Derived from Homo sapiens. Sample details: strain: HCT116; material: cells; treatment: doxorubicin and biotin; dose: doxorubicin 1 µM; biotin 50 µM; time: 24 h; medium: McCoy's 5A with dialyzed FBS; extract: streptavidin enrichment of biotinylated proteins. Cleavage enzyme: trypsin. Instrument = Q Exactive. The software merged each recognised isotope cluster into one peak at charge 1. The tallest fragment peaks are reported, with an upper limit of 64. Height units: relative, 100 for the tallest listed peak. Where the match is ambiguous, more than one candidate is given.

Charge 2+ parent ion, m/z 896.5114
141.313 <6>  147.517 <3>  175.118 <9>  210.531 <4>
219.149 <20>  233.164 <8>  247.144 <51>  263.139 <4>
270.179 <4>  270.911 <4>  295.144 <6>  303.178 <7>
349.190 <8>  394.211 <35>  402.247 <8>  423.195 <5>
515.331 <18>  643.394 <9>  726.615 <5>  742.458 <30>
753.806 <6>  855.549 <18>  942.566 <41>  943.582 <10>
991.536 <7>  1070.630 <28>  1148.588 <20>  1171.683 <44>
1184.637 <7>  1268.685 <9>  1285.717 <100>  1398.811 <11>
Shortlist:
1) VFFINTQSIVQLVQR, probability 0.99
Mods: none; Chemical formula: C83H134N22O22; Calculated mass: 1791.0043 Da; Error: +2.2 ppm; Explained intensity: 81%; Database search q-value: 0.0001; Protein: Acetyl-CoA carboxylase 2 (ACACB, O00763); Location: 1103-1117; Residues whose order the peaks leave open: V1-F2
Peaks accounted for:
y(1): 175.118
y(2): 303.178
y(3): 402.247
y(4): 515.331
y(5): 643.394
y(6): 742.458
y(7): 855.549
y(8): 942.566
y(9): 1070.630
y(10): 1171.683
y(11): 1285.717
y(12): 1398.811
b(2): 247.144
b(3): 394.211
y(11)-NH3: 1268.685
a(2): 219.149
int. FF: 295.144